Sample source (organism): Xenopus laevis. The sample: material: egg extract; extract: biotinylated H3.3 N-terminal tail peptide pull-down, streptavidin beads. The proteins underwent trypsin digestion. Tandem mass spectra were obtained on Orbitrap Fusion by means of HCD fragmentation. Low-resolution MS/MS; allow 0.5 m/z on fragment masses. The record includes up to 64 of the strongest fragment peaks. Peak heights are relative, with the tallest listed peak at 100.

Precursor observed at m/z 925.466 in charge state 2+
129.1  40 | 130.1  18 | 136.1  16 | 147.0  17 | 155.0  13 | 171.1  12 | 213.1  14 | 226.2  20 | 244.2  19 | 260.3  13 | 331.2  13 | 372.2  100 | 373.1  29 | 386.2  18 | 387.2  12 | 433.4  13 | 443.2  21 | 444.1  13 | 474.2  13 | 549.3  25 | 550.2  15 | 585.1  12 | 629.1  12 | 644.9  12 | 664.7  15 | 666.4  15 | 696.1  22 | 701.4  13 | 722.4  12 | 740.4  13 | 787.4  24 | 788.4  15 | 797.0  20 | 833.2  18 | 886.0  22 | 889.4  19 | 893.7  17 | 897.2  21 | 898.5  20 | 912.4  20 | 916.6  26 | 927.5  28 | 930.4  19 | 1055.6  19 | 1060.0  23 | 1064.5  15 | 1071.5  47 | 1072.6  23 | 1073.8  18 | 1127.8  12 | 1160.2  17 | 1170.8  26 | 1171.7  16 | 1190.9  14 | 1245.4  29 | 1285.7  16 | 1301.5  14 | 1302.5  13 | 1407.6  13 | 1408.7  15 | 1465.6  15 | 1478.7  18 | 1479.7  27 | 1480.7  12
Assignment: SGLQYMVHFGSSLAPGAK
Conf.: 0.99
PTMs: none
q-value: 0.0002
Neutral mass: 1848.917 Da
Residues the ladder does not order: S1-L3, M6-V7, H8-F9, G10-L13, P15-A17
Assigned peaks:
129.1 y1-H2O
136.1 immonium Y
147.0 y1
372.2 y4
373.1 y4 iso1
386.2 b4
443.2 y5
549.3 b5
787.4 y9
788.4 y9 iso1
797.0 y15(2+)
916.6 prec-H2O(2+)
1071.5 y11
1072.6 y11 iso1
1301.5 y13
1302.5 y13 iso1
1407.6 b13
1478.7 b14